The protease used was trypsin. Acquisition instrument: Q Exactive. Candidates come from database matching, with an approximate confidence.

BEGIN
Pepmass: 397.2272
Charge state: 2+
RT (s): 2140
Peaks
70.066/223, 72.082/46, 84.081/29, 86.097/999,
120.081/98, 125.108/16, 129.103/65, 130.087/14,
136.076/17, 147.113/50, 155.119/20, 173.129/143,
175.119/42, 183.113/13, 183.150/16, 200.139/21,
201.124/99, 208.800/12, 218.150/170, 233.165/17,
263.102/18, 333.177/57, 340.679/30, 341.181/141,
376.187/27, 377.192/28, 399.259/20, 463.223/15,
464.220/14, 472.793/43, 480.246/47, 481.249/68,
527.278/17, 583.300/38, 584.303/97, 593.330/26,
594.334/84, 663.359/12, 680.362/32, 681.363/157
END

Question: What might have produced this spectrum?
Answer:
1) LSLFDAK, 0.99

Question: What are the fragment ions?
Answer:
84.081 → imm(K-NH3)
86.097 → imm(L/I)
120.081 → imm(F)
129.103 → y1-H2O
130.087 → y1-NH3
147.113 → y1
173.129 → a2
183.113 → b2-H2O
200.139 → y2-H2O
201.124 → b2
218.150 → y2
263.102 → int(FD)
333.177 → y3
376.187 → int(LFD)
463.223 → y4-NH3
480.246 → y4
593.330 → y5
680.362 → y6

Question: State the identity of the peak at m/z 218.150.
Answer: The ion y2 accounts for m/z 218.150: the last 2 residues (AK), charge 1+.